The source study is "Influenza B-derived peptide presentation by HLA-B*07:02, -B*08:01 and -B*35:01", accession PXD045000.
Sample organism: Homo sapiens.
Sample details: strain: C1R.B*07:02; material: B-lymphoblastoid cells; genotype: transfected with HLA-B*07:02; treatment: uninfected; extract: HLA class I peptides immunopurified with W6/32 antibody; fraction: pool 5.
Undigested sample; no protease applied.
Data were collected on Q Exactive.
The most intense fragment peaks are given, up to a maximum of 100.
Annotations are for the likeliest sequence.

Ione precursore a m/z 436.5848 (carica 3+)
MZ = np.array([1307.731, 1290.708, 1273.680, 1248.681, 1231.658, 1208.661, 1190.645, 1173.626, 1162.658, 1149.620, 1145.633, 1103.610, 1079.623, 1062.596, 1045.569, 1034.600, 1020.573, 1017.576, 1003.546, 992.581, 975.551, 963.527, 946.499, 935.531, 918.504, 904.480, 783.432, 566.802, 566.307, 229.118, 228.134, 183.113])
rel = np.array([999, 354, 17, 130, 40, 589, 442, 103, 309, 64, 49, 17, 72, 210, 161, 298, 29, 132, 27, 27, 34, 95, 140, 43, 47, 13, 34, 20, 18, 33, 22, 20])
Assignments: 963.527 (b7) | 1062.596 (b8 +V) | 1190.645 (b9 +Q) | 228.134 (y2-18) | 229.118 (y2-17) | 783.432 (b6-17) | 946.499 (b7-17) | 1045.569 (b8-17) | 1173.626 (b9-17) | 935.531 (a7) | 1034.600 (a8) | 1162.658 (a9) | 1307.731 (p)
ID: RPRARYYVQV
Posterior probability: 90%
PTMs: none
Theoretical neutral mass: 1306.7258 Da
Mass error: +5.1 ppm
Cleavages seen: 3 of 9
Protein match: Interleukin-27 subunit beta (EBI3, Q14213)
Residues: 194-203
Species: Homo sapiens
Observed mass: 1306.733 Da
Order taken from the database: R1-Y7